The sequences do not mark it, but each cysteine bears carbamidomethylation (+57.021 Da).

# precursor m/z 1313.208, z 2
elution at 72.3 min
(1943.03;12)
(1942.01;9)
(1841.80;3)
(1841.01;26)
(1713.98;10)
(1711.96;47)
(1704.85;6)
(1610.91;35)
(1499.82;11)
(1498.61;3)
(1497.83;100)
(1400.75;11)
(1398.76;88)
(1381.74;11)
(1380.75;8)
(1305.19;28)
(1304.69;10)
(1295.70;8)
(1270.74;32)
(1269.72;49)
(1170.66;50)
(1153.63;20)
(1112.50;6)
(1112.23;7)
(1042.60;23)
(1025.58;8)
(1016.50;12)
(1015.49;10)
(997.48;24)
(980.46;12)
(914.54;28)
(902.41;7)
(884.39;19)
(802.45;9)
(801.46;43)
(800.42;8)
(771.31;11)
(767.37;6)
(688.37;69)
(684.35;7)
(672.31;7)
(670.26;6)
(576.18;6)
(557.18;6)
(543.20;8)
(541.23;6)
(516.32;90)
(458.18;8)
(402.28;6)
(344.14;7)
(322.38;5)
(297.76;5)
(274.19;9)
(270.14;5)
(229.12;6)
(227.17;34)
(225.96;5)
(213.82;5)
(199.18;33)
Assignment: IILDDNTETIVEVQQLLGDNKVR
Chance of being right: 99%
Mods: none
Chemical formula: C113H193N31O40
Matched intensity: 78%
Bonds covered: 16 of 22
Organism: Phaeodactylum tricornutum
Order not shown by the fragments: L3-N6, G18-D19, V22-R23
Fragment ions: 199.18 (a2), 227.17 (b2), 229.12 (int(LD)), 274.19 (y2), 344.14 (int(LDD)), 402.28 (y3), 458.18 (int(LDDN)), 516.32 (y4), 684.35 (b6), 688.37 (y6), 801.46 (y7), 914.54 (y8), 997.48 (b9-H2O), 1015.49 (b9), 1016.50 (b9 13C), 1025.58 (y9-NH3), 1042.60 (y9), 1153.63 (y10-NH3), 1170.66 (y10), 1269.72 (y11), 1304.69 (prec-NH3 2+), 1305.19 (prec-NH3 2+ 13C), 1380.75 (y12-H2O), 1381.74 (y12-NH3), 1398.76 (y12), 1497.83 (y13), 1610.91 (y14), 1711.96 (y15), 1841.01 (y16)

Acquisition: The sample was taken from Phaeodactylum tricornutum. Experimental condition: material: cells. The peptides come from proteins digested with trypsin. The experiment used Q Exactive Plus as its mass spectrometer.